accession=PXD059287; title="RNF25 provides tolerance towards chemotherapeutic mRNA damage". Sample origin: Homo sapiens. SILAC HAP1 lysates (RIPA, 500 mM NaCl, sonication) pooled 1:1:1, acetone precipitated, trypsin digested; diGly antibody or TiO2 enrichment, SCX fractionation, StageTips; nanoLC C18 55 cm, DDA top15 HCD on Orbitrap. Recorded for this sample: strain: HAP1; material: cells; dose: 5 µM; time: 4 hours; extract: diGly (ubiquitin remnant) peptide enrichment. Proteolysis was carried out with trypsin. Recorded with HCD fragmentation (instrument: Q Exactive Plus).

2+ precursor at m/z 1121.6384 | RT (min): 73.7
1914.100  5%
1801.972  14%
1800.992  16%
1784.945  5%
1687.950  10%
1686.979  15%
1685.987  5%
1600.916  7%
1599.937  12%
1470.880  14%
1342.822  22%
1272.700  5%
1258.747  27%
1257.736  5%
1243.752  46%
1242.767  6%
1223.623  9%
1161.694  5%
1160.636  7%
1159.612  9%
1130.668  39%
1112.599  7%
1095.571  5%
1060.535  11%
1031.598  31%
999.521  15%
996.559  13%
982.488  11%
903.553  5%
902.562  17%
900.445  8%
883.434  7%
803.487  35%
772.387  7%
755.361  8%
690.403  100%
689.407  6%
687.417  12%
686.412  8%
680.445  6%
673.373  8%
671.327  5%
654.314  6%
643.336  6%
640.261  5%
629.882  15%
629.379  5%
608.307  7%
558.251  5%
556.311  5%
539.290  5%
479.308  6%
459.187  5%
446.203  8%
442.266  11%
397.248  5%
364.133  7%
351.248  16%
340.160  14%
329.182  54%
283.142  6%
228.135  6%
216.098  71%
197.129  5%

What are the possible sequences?
1. TNILNSEQVIVEVLPNQPVK(+8): confident, 99%

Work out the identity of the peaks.
y3 351.248
y4 479.308
y6 690.403
y7 803.487
y8 902.562
y9 1031.598
y10 1130.668
y11 1243.752
y12 1342.822
y13 1470.880
y14 1599.937
y16 1800.992
y17 1914.100
b2 216.098
b3 329.182
b4 442.266
b5 556.311
b6 643.336
b7 772.387
b8 900.445
b9 999.521
b10 1112.599
y6-NH3 673.373
b5-NH3 539.290
b7-NH3 755.361
b9-NH3 982.488
b10-NH3 1095.571
internal PV 197.129
internal NI 228.135
internal PNQ 340.160
internal NSEQ 459.187